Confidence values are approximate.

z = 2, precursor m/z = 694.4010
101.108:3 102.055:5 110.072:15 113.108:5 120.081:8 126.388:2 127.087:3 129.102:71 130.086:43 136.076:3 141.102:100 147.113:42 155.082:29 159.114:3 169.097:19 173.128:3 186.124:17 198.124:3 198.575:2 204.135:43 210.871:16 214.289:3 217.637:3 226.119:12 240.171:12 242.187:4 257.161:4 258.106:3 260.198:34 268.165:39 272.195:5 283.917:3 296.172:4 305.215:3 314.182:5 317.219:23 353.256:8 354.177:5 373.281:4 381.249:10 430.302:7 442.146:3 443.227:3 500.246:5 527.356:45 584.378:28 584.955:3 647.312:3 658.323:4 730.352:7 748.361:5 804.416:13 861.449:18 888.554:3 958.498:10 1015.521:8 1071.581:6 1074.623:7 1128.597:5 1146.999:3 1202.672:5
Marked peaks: 147.113 = y1, 260.198 = y2, 373.281 = y3, 430.302 = y4, 527.356 = y5, 888.554 = y8, 1074.623 = y10, 1202.672 = y12, 314.182 = b3, 500.246 = b5, 647.312 = b6, 748.361 = b7, 861.449 = b8, 958.498 = b9, 1015.521 = b10, 1128.597 = b11, 129.102 = y1-H2O, 130.086 = y1-NH3, 242.187 = y2-H2O, 226.119 = b2-NH3, 296.172 = b3-H2O, 354.177 = b4-NH3, 730.352 = b7-H2O, 268.165 = int. LPG, 381.249 = int. LPGL, 101.108 = immonium K, 102.055 = immonium E, 120.081 = immonium F
Peptide call: K(cam)GAGEFTLPGLLK (confidence 55%); (cam)-KGAGEFTLPGLLK (confidence 30%)
Source protein: DNA-binding protein (H16_B1248, Q0K1T6)
Position in protein: 93-105

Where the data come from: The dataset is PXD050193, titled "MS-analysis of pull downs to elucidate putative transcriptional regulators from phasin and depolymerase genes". The analysed material came from Cupriavidus necator H16. Experimental condition: strain: Re2058/pCB113 (derived from H16); material: promoter pull-down eluate from crude protein extract; medium: mineral salts medium with canola oil and urea; treatment: promoter DNA pull-down. Proteins were cut into peptides with trypsin. Acquisition instrument: Q Exactive HF. Peaks come from MaxQuant's processed lists, in which most multiply charged fragments are given as 1+.